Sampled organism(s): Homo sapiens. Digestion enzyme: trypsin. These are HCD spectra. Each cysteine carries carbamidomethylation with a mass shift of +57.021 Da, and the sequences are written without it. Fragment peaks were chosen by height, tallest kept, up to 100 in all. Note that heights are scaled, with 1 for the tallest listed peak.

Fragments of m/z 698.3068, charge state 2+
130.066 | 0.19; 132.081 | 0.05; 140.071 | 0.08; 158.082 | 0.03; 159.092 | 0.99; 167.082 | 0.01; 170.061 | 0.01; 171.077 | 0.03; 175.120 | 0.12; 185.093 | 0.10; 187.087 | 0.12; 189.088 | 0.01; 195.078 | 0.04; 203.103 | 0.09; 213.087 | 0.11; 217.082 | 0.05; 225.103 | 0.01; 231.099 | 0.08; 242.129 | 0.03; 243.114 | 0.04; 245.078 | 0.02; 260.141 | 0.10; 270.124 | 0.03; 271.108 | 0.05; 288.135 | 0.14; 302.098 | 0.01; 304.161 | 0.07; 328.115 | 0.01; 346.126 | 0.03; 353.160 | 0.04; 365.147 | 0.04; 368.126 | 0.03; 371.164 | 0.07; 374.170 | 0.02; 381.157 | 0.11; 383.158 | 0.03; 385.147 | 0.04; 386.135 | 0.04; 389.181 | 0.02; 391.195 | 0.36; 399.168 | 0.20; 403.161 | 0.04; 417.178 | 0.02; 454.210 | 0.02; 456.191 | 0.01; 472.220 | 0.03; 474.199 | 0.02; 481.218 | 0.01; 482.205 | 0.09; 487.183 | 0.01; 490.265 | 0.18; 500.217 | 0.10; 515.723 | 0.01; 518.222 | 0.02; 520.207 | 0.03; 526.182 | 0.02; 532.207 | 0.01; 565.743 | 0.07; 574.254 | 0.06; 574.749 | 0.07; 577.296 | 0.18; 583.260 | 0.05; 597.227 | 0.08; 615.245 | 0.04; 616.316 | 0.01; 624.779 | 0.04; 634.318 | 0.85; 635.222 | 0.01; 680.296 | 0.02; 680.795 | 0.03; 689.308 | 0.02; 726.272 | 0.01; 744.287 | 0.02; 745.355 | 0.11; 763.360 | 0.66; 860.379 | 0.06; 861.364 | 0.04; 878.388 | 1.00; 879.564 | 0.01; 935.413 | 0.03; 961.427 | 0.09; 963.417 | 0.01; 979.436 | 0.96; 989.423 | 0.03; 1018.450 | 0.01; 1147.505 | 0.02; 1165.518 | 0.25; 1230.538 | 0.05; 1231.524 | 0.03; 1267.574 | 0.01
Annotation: y1 at 175.120, y2 at 304.161, y3 at 391.195, y4 at 490.265, y5 at 577.296, y6 at 634.318, y7 at 763.360, y8 at 878.388, y9 at 979.436, y10 at 1165.518, y10(2+) at 583.260, b2 at 231.099, b3 at 417.178, b4 at 518.222, y3-17 at 374.170, y7-18 at 745.355, y8-18 at 860.379, y8-17 at 861.364, y9-18 at 961.427, y9-18(2+) at 481.218, y10-18 at 1147.505, y10-18(2+) at 574.254, y10-17(2+) at 574.749, y11-18(2+) at 624.779, b2-18 at 213.087, b3-18 at 399.168, b4-18 at 500.217, b5-18 at 615.245, b6-18 at 744.287, a2 at 203.103, a3 at 389.181, precursor-18(2+) at 689.308, internal-TD-28 at 189.088, internal-TD at 217.082, internal-DE at 245.078, internal-TW-28 at 260.141, internal-TW-18 at 270.124, internal-TW at 288.135, internal-DEG at 302.098, internal-TDE-18 at 328.115, internal-TDE at 346.126, internal-WTD at 403.161, internal-WTDE at 532.207, W immonium at 159.092
Proposed sequence: Q[+0.9840]TWTDEGSVSER
Assignment confidence: high
Formula: C57H86N16O25 | Calculated monoisotopic mass: 1394.5950 Da | Error: +2.9 ppm | Intensity explained: 80% | Bond coverage: 10 of 11 | Organism: Homo sapiens | Stretches of unproven order: Q1-T2